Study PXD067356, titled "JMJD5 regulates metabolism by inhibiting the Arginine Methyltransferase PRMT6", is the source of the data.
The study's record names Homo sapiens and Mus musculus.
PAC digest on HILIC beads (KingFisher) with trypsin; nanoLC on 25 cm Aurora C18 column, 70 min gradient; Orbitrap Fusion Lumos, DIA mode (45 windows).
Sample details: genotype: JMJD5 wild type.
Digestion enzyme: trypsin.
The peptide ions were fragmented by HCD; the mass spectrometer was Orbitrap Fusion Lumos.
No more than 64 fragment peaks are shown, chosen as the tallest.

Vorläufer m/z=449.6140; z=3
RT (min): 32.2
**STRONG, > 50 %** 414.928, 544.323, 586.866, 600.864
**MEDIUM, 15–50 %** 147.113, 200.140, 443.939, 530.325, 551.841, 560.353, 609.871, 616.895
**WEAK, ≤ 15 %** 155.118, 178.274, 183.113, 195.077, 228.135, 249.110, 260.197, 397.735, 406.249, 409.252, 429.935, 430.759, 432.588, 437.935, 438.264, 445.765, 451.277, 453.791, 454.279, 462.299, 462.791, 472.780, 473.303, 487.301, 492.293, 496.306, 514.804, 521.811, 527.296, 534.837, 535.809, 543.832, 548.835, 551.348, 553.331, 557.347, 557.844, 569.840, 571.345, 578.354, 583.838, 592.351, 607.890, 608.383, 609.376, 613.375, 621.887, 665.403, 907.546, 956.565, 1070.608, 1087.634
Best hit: NLGRLTRLYLK
Estimated confidence: 99%
Molecular formula: C61H107N19O15
Calculated mass: 1345.8194 Da
Error: +0.6 ppm
Intensity explained: 46%
Backbone bonds with an ion: 7 of 10
Observed mass: 1345.820 Da
Residues whose order the peaks leave open: G3-R4, L5-R7
Fragment assignments: y1 147.113, a2 200.140, b2 228.135, y2 260.197, b7-NH3^2+ 397.735, b7^2+ 406.249, parent-NH3^3+ 443.939, y7^2+ 453.791, b8-NH3^2+ 454.279, b8^2+ 462.791, b9-NH3^2+ 535.809, b9^2+ 544.323, y9-H2O^2+ 551.348, y9-NH3^2+ 551.841, y9^2+ 560.353, b10-NH3^2+ 592.351, b10^2+ 600.864, y10-H2O^2+ 607.890, y10-NH3^2+ 608.383, y10^2+ 616.895, b8-NH3 907.546, b9-NH3 1070.608, b9 1087.634